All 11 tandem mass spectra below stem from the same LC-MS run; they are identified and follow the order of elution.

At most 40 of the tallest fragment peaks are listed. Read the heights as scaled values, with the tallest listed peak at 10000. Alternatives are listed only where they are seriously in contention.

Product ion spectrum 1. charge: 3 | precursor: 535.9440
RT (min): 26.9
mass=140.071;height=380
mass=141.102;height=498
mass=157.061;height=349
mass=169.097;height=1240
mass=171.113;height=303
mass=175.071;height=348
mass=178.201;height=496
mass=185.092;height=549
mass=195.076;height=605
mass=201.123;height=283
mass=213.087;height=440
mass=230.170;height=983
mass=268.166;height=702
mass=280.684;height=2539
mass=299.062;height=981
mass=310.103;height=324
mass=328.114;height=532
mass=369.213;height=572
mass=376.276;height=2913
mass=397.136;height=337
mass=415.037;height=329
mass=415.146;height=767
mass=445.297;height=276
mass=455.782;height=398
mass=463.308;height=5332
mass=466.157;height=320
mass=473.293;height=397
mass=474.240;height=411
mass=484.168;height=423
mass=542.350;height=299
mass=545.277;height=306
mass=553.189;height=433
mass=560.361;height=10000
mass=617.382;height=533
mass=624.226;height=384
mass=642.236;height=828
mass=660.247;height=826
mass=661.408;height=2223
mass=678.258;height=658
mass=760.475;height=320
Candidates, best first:
- ETDSSSAPAVTPSK[TMT6plex] (prob. 90%)
Calculated monoisotopic mass: 1604.8096 Da; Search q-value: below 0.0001; Observed mass: 1604.810 Da; Order not shown by the fragments: E1-A7, P8-A9
Identified fragments: 141.102 internal-AP-28, 157.061 internal-SS-18, 169.097 internal-AP, 171.113 internal-AV, 175.071 internal-SS, 185.092 internal-PS, 201.123 internal-VT, 213.087 b2-18, 230.170 whole tag, 268.166 internal-PAV, 280.684 y3^2, 328.114 b3-18, 369.213 internal-PAVT, 376.276 y1, 415.146 b4-18, 445.297 y2-18, 455.782 y7-18^2, 463.308 y2, 542.350 y3-18, 560.361 y3, 660.247 b7-18, 661.408 y4, 678.258 b7, 760.475 y5

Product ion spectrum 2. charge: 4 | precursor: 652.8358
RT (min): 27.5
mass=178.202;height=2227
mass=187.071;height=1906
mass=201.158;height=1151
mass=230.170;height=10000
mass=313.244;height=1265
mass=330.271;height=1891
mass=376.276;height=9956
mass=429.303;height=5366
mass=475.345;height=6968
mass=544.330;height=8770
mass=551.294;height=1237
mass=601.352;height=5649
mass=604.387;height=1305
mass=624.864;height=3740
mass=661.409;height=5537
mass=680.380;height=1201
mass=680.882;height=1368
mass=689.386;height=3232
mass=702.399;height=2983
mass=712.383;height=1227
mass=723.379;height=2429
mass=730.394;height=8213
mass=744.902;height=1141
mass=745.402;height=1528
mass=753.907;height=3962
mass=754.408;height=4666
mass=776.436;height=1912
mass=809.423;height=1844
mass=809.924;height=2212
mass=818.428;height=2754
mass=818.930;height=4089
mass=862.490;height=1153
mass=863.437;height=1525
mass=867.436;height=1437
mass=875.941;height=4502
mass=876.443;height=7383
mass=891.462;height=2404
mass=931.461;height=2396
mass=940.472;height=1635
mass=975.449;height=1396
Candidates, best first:
- K[TMT6plex]ADGEQDEEEK[TMT6plex]DDGEVK[TMT6plex] (prob. 99%)
Calculated monoisotopic mass: 2607.3120 Da; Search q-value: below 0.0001; Observed mass: 2607.314 Da; Order not shown by the fragments: K1-A2
Identified fragments: 187.071 internal-AD, 230.170 whole tag, 330.271 a1, 376.276 y1, 429.303 b2, 475.345 y2, 544.330 b3, 601.352 b4, 604.387 y3, 624.864 y7^2, 661.409 y4, 680.380 y8-18^2, 680.882 y8-18^2+i, 689.386 y8^2, 702.399 a5, 712.383 b5-18, 730.394 b5, 744.902 y9-18^2, 745.402 y9-18^2+i, 753.907 y9^2, 754.408 y9^2+i, 776.436 y5, 809.423 y10-18^2, 809.924 y10-18^2+i, 818.428 y10^2, 818.930 y10^2+i, 867.436 y11-17^2, 875.941 y11^2, 876.443 y11^2+i, 891.462 y6, 931.461 y12-17^2

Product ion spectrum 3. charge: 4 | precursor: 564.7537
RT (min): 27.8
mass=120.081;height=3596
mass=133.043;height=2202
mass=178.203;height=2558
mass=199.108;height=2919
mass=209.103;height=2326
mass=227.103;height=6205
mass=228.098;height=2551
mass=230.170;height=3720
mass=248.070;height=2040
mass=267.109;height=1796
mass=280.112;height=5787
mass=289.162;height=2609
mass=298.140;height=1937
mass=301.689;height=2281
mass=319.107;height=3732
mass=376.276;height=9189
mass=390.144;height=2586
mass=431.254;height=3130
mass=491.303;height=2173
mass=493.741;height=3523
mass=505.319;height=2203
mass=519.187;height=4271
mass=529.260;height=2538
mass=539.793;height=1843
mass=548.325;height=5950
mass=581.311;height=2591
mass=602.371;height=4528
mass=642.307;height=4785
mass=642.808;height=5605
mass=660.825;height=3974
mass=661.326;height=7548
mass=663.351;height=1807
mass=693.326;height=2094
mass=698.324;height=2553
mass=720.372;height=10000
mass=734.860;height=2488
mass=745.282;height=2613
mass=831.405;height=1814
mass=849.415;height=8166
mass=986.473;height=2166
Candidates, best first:
- SC[Carbamidomethyl]AAEPEVEPEAHEGDGDK[TMT6plex] (prob. 99%)
Calculated monoisotopic mass: 2254.9851 Da; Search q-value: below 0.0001; Observed mass: 2254.986 Da; Order not shown by the fragments: S1-C2, P6-E7, V8-E9, P10-E11
Identified fragments: 133.043 immonium C(cam), 199.108 internal-EP-28, 209.103 internal-AH, 227.103 internal-EP, 230.170 whole tag, 248.070 b2, 267.109 internal-HE, 298.140 internal-AEP, 319.107 b3, 376.276 y1, 390.144 b4, 491.303 y2, 493.741 y7^2, 519.187 b5, 529.260 y8^2, 548.325 y3, 642.307 y10^2, 642.808 y10^2+i, 663.351 y4, 720.372 y5, 745.282 b7, 831.405 y6-18, 849.415 y6, 986.473 y7

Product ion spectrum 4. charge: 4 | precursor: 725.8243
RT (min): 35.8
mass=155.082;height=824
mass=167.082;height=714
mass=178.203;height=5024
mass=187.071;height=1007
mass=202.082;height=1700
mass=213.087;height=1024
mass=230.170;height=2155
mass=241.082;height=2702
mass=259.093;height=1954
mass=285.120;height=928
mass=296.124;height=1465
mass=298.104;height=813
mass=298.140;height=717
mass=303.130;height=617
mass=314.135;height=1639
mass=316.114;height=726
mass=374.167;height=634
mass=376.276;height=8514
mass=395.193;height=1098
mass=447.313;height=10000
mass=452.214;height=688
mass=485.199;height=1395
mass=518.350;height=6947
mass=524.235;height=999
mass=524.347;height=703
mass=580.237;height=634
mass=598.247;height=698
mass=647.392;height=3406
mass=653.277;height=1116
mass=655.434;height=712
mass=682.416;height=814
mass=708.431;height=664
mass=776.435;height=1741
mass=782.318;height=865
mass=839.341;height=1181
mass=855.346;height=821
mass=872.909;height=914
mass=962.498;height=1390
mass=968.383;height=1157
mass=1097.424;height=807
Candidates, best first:
- NSTPSEPDSGQGPPAEEEEGEEEAAK[TMT6plex] (prob. 90%)
Calculated monoisotopic mass: 2899.2682 Da; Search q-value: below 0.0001; Observed mass: 2899.268 Da; Order not shown by the fragments: N1-S2, P4-E19, G20-E21
Identified fragments: 155.082 internal-GP, 187.071 internal-EG, 202.082 b2, 213.087 internal-PD, 230.170 whole tag, 241.082 internal-EE-18, 259.093 internal-EE, 285.120 b3-18, 296.124 internal-PSE-18, 298.104 internal-EEG-18, 298.140 internal-PAE, 303.130 b3, 314.135 internal-PSE, 316.114 internal-EEG, 376.276 y1, 395.193 internal-PPAE, 447.313 y2, 485.199 internal-PDSGQ, 518.350 y3, 524.235 internal-PPAEE, 598.247 b6-18, 647.392 y4, 653.277 internal-PPAEEE, 776.435 y5, 962.498 y7

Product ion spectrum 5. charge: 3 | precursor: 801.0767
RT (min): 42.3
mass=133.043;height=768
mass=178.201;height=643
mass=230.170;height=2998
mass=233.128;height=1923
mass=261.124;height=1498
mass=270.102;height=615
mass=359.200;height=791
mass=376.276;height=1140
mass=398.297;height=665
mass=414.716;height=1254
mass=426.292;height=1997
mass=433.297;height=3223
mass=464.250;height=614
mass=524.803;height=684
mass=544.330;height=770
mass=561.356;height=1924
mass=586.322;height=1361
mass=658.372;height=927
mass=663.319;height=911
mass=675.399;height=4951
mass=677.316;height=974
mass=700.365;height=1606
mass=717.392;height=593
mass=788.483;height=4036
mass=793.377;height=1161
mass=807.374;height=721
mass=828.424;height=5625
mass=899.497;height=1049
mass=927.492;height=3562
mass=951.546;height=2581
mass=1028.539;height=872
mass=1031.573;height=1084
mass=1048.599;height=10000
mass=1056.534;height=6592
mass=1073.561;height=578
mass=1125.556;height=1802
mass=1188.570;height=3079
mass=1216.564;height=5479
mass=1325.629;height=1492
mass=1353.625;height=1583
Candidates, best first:
- [TMT6plex]-PVC[Carbamidomethyl]NQVEC[Carbamidomethyl]HPYLNQGK[TMT6plex] (prob. 99%)
Calculated monoisotopic mass: 2400.2084 Da; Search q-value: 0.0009; Observed mass: 2400.208 Da; Order not shown by the fragments: P1-V2
Identified fragments: 133.043 immonium C(cam), 230.170 whole tag, 233.128 internal-PY-28, 261.124 internal-PY, 376.276 y1, 398.297 a2, 426.292 b2, 433.297 y2, 524.803 y7^2, 544.330 y3-17, 561.356 y3, 586.322 b3, 658.372 y4-17, 675.399 y4, 677.316 b9^2, 700.365 b4, 788.483 y5, 807.374 b11^2, 828.424 b5, 899.497 a6, 927.492 b6, 951.546 y6, 1028.539 a7, 1031.573 y7-17, 1048.599 y7, 1056.534 b7, 1188.570 a8, 1216.564 b8, 1325.629 a9, 1353.625 b9

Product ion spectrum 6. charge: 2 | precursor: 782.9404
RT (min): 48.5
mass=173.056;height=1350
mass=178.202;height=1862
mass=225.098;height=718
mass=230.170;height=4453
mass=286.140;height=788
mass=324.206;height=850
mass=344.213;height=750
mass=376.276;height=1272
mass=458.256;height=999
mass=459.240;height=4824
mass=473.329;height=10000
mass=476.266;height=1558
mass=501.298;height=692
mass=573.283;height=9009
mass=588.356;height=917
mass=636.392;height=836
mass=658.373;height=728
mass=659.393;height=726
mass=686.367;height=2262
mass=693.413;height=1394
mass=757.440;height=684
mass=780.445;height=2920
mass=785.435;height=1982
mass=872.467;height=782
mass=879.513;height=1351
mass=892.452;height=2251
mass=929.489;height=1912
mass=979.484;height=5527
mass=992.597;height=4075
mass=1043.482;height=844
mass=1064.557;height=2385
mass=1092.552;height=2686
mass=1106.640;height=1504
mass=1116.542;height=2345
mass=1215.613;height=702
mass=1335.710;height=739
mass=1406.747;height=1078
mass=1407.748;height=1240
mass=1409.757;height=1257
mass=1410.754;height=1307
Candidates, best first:
- [TMT6plex]-GGN[Deamidated]NLVSGYPK[TMT6plex] (prob. 85%)
- [TMT6plex]-GGNN[Deamidated]LVSGYPK[TMT6plex] (prob. 15%)
Calculated monoisotopic mass: 1563.8663 Da; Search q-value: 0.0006; Observed mass: 1563.866 Da; Order not shown by the fragments: G1-G2
Identified fragments, taking the likeliest candidate: 173.056 internal-GN[Deamidated], 230.170 whole tag, 344.213 b2, 376.276 y1, 459.240 b3, 473.329 y2, 573.283 b4, 636.392 y3, 658.373 a5, 686.367 b5, 693.413 y4, 757.440 a6, 780.445 y5, 785.435 b6, 872.467 b7, 879.513 y6, 929.489 b8, 992.597 y7, 1064.557 a9, 1092.552 b9, 1106.640 y8

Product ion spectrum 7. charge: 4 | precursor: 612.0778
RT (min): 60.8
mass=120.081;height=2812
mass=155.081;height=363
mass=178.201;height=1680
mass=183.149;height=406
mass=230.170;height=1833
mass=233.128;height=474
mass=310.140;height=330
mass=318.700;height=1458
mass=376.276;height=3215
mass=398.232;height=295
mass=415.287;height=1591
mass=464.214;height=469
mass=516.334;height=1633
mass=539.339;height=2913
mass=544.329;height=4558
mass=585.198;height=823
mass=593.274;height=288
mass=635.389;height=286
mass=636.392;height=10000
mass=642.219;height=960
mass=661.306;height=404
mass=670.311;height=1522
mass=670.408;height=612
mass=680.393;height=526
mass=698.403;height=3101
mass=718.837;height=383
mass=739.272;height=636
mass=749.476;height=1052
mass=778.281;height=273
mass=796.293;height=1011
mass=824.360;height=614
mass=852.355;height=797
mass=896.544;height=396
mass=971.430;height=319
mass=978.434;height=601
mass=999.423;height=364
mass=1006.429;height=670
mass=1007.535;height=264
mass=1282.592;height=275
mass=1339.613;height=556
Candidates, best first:
- K[TMT6plex]GEPGPPDC[Carbamidomethyl]DGPLFLPYK[TMT6plex] (prob. 95%)
Calculated monoisotopic mass: 2444.2816 Da; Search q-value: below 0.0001; Observed mass: 2444.282 Da; Order not shown by the fragments: K1-G2, P4-G5, P7-D8, C9-D10
Identified fragments: 120.081 immonium F, 155.081 internal-PG, 230.170 whole tag, 310.140 internal-PPD, 318.700 y3^2, 376.276 y1, 398.232 b6^2, 415.287 b2, 464.214 internal-PGPPD, 516.334 a3, 539.339 y2, 544.329 b3, 585.198 internal-PPDC[Carbamidomethyl]D, 636.392 y3, 642.219 internal-PPDC[Carbamidomethyl]DG, 661.306 b11-18^2, 670.311 b11^2, 670.408 a5, 680.393 b5-18, 698.403 b5, 718.837 b12^2, 749.476 y4, 896.544 y5, 1007.535 b8, 1282.592 b10, 1339.613 b11

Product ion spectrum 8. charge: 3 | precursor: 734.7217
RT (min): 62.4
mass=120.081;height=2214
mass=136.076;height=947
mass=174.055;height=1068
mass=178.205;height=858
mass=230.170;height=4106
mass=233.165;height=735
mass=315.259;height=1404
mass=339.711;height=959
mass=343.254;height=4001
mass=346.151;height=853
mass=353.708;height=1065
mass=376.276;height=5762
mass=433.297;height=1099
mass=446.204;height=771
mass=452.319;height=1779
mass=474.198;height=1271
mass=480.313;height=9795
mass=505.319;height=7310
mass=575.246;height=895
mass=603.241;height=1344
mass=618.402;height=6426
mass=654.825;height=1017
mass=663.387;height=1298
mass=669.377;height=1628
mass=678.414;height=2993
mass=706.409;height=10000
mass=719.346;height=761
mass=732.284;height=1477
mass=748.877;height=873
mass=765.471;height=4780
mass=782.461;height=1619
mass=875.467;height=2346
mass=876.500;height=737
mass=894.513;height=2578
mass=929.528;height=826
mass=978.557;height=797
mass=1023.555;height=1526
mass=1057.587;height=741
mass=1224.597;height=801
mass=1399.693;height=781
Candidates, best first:
- [TMT6plex]-IHPEPGTW[Dioxidation]EEFLEK[TMT6plex] (prob. 85%)
Calculated monoisotopic mass: 2201.1410 Da; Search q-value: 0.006; Observed mass: 2201.143 Da; Order not shown by the fragments: P3-E4, G6-W8
Identified fragments: 120.081 immonium F, 230.170 whole tag, 315.259 a1, 343.254 b1, 353.708 b4^2, 376.276 y1, 452.319 a2, 474.198 internal-PGTW[Dioxidation], 480.313 b2, 505.319 y2, 603.241 internal-PGTW[Dioxidation]E, 618.402 y3, 654.825 b9^2, 678.414 a4, 706.409 b4, 719.346 b10^2, 732.284 internal-PGTW[Dioxidation]EE, 748.877 y10^2, 765.471 y4, 876.500 y5-18, 894.513 y5, 1023.555 y6, 1224.597 y7-17, 1399.693 y9

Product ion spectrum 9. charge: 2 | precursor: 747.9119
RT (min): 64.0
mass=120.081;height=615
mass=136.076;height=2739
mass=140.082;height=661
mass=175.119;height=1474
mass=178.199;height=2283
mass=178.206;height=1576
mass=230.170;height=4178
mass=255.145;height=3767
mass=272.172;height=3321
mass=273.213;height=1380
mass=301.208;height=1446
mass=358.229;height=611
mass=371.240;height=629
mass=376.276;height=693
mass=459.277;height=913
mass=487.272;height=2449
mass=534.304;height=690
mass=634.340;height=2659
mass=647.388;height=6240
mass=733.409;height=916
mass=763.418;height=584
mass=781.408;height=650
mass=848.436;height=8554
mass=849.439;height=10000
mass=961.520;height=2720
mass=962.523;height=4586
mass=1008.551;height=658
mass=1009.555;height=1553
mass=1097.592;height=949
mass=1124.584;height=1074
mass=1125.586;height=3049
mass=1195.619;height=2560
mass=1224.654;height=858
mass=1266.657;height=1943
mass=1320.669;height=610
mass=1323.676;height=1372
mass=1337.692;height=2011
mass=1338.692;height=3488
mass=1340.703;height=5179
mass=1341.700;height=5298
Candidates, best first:
- [TMT6plex]-AGEFVDLYVPR (prob. 99%)
Calculated monoisotopic mass: 1493.8081 Da; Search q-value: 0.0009; Observed mass: 1493.809 Da; Termini: one end was not made by the enzyme; Order not shown by the fragments: none
Identified fragments: 120.081 immonium F, 136.076 immonium Y, 175.119 y1, 230.170 whole tag, 255.145 y2-17, 272.172 y2, 273.213 a1, 301.208 b1, 358.229 b2, 371.240 y3, 459.277 a3, 487.272 b3, 534.304 y4, 634.340 b4, 647.388 y5, 733.409 b5, 848.436 b6, 961.520 b7, 1008.551 y8, 1124.584 b8

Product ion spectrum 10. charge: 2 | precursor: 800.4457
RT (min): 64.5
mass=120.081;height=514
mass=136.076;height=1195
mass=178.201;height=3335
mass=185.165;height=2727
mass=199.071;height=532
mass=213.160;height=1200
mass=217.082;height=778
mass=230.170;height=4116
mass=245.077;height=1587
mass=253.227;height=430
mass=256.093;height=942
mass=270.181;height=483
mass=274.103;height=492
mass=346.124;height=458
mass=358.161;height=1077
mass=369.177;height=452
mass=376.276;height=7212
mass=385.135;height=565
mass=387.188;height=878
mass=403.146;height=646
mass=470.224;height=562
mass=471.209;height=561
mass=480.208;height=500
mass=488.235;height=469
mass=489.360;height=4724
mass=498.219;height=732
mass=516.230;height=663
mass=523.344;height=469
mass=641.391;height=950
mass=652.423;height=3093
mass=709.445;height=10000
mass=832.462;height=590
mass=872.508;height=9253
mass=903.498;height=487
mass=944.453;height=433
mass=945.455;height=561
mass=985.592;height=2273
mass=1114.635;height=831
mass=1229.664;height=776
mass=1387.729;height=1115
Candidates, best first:
- VLGTDELYGYLK[TMT6plex] (prob. 99%)
Calculated monoisotopic mass: 1598.8759 Da; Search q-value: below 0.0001; Observed mass: 1598.877 Da; Order not shown by the fragments: V1-L2
Identified fragments: 136.076 immonium Y, 185.165 a2, 199.071 internal-TD-18, 213.160 b2, 217.082 internal-TD, 230.170 whole tag, 245.077 internal-DE, 256.093 internal-GTD-18, 270.181 b3, 274.103 internal-GTD, 346.124 internal-TDE, 358.161 internal-DEL, 376.276 y1, 387.188 internal-LGTD, 403.146 internal-GTDE, 489.360 y2, 652.423 y3, 709.445 y4, 872.508 y5, 985.592 y6, 1114.635 y7, 1229.664 y8, 1387.729 y10

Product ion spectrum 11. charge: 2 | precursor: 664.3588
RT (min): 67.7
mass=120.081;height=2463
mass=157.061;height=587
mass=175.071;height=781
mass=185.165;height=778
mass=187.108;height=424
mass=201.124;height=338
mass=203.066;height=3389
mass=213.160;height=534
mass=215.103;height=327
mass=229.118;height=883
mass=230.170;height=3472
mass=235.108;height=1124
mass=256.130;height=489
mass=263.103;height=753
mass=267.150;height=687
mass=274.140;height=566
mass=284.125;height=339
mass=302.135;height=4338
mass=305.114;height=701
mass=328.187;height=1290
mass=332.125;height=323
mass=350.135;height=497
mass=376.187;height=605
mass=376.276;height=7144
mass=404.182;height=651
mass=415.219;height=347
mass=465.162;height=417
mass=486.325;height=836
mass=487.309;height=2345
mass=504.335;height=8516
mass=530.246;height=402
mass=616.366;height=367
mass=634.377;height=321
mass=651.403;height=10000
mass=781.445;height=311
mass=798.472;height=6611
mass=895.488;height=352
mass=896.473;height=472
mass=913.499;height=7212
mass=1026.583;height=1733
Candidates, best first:
- SDVLDFFQK[TMT6plex] (prob. 99%)
Calculated monoisotopic mass: 1326.7023 Da; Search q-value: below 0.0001; Observed mass: 1326.703 Da; Order not shown by the fragments: S1-D2
Identified fragments: 120.081 immonium F, 175.071 a2, 185.165 internal-VL-28, 187.108 internal-DV-28, 201.124 internal-LD-28, 203.066 b2, 213.160 internal-VL, 215.103 internal-DV, 229.118 internal-LD, 230.170 whole tag, 235.108 internal-DF-28, 263.103 internal-DF, 274.140 a3, 284.125 b3-18, 302.135 b3, 328.187 internal-DVL, 376.187 internal-LDF, 376.276 y1, 415.219 b4, 486.325 y2-18, 487.309 y2-17, 504.335 y2, 530.246 b5, 634.377 y3-17, 651.403 y3, 781.445 y4-17, 798.472 y4, 895.488 y5-18, 896.473 y5-17, 913.499 y5, 1026.583 y6

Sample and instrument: Sample: Mus musculus. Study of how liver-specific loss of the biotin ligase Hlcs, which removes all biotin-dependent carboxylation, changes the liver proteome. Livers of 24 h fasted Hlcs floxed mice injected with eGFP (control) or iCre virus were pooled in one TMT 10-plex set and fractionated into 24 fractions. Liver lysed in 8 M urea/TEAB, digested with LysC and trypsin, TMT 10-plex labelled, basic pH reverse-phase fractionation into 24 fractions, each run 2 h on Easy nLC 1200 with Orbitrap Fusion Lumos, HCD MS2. The sample: run type: fraction series; material: liver; genotype: Hlcs floxed; time: 24 h fasted; tmt mix: eGFP-injected control and iCre-injected Hlcs liver knockout; fraction: 3. Protein digestion was performed with trypsin. Spectra were recorded on Orbitrap Fusion Lumos using HCD fragmentation.